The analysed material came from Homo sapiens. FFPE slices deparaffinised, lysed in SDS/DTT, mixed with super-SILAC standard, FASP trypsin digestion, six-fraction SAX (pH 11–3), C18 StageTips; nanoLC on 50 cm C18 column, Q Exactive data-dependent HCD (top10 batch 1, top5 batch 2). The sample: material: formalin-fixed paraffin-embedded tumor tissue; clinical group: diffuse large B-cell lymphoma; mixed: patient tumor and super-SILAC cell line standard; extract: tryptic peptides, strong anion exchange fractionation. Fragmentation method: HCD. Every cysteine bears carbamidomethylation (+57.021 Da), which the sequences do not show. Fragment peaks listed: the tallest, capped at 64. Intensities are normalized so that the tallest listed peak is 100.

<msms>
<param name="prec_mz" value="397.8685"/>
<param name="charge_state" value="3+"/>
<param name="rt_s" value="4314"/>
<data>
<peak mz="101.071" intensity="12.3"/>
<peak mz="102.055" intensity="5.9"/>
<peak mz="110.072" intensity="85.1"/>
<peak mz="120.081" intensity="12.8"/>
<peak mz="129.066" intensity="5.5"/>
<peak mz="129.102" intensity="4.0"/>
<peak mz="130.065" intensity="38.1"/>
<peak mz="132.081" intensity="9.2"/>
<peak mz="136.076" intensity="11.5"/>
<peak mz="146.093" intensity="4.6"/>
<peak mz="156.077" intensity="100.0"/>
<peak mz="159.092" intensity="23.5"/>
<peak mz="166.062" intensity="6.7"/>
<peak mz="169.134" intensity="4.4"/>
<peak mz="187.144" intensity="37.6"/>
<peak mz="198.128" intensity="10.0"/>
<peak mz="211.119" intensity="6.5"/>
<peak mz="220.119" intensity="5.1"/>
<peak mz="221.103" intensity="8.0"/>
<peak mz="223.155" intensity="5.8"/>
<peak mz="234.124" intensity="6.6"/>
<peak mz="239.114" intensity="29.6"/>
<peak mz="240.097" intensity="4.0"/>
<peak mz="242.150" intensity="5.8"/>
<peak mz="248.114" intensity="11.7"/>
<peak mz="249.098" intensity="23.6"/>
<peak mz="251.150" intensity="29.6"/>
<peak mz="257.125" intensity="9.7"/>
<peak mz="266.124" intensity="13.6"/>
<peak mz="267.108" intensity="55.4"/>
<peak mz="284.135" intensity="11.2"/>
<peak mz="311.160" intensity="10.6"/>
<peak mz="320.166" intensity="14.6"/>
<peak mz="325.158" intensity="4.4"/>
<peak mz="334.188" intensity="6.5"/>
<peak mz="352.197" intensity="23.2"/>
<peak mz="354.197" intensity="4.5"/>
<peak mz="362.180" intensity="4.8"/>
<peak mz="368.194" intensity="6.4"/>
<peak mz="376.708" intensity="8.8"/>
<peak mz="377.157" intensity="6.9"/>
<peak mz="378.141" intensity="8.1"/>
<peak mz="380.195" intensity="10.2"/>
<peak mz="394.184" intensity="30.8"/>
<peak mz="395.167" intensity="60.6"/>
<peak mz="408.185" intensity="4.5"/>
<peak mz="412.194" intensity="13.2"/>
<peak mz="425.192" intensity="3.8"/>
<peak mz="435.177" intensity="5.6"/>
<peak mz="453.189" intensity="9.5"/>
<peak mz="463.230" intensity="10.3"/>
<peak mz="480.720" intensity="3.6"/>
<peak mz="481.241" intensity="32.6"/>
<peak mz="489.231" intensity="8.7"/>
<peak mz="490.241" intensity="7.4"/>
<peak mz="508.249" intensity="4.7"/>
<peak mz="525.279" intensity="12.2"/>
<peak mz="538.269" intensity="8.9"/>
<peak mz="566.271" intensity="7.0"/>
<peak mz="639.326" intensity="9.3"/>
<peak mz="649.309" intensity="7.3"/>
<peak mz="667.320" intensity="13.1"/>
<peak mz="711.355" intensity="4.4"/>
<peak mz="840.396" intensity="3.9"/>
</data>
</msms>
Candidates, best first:
  TLHEWLQQH [confident, 99%]
Mods: none
Formula: C54H78N16O15
Error: +0.3 ppm
Share of listed intensity explained: 70%
Cleavages seen: 7 of 8
From protein: Multifunctional protein CAD (CAD, P27708)
Location: 103-111
Protein's organism: Homo sapiens
Measured neutral mass: 1190.584 Da
Peak annotations:
101.071	Q immonium
102.055	E immonium
110.072	H immonium
156.077	y1
159.092	W immonium
187.144	a2
223.155	internal LH-CO
242.150	internal LQ
251.150	internal LH
257.125	internal QQ
266.124	y2-H2O
267.108	y2-NH3
284.135	y2
325.158	b5-H2O++
334.188	b3-H2O
352.197	b3
362.180	internal LHE-H2O
380.195	internal LHE
394.184	y3-H2O
395.167	y3-NH3
412.194	y3
435.177	internal HEW-H2O
453.189	internal HEW
463.230	b4-H2O
480.720	y7-NH3++
481.241	b4
489.231	y7++
508.249	y4-NH3
525.279	y4
566.271	internal LHEW
639.326	a5
649.309	b5-H2O
667.320	b5
711.355	y5
840.396	y6